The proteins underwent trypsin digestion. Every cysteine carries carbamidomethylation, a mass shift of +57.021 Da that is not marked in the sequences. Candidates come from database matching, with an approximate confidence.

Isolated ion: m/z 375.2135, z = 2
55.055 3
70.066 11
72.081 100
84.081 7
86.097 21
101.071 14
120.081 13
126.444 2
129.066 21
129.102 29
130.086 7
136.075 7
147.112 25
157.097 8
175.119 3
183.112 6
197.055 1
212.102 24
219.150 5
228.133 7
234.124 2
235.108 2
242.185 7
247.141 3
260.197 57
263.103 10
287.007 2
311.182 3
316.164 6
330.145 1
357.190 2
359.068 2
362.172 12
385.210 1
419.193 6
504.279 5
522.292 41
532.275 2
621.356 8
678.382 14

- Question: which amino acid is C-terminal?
  That is lysine (K).

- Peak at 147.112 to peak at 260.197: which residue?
  The gap amounts to 113.085; the matching residue is leucine or isoleucine (L/I) at residue mass 113.084.

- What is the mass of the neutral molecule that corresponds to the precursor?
  A neutral mass of 748.412 Da follows from (m/z − 1.00728) × 2.

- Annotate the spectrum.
  y1 (147.112), y2 (260.197), y4 (522.292), y5 (621.356), y5 2+ (311.182), y6 (678.382), b2 (129.066), b3 (228.133), y1-H2O (129.102), y1-NH3 (130.086), y2-H2O (242.185), y4-H2O (504.279), b4-H2O (357.190), a2 (101.071), internal-GV (157.097), internal-VF-CO (219.150), internal-FD-CO (235.108), internal-VF (247.141), internal-FD (263.103), internal-VFD (362.172), internal-GVFD (419.193), Imm-V (72.081), Imm-K-NH3 (84.081), Imm-L/I (86.097), Imm-F (120.081)

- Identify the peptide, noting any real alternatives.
  AGVFDLK
Chance of being right: 0.99

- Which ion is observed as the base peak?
  m/z 72.081 is Imm-V: the immonium ion of valine.